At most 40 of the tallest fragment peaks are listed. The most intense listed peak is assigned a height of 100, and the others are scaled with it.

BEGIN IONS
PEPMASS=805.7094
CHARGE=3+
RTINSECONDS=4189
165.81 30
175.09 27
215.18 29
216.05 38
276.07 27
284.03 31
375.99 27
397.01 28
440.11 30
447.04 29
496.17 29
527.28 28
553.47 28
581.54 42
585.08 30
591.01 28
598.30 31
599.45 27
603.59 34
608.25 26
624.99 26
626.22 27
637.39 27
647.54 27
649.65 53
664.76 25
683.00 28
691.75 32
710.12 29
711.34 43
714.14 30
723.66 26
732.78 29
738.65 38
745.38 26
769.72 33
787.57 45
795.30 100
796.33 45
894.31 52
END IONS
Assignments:
175.09,y1
375.99,b3
447.04,b4
496.17,y4
591.01,b6
608.25,b12++ or y5-NH3
624.99,y5
795.30,y7
796.33,y7 isotope
894.31,y8
Putative IDs:
#1 DLM(ox)AGSPVC(cam)NGPSFAVGLESAYR isolated at M+1 | 90%
Mods: oxidation on M3 and carbamidomethylation on C9
Calculated monoisotopic mass: 2413.1042 Da
Matched intensity: 29%
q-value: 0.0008
Neutral mass: 2414.106 Da (M+1 peak)

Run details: Organism of origin: Arabidopsis thaliana. Conditions of this sample: material: inflorescence. The proteins were cleaved with trypsin. Precursors were fragmented using HCD; instrument: Orbitrap Fusion. Low-resolution MS/MS; allow 0.5 m/z on fragment masses.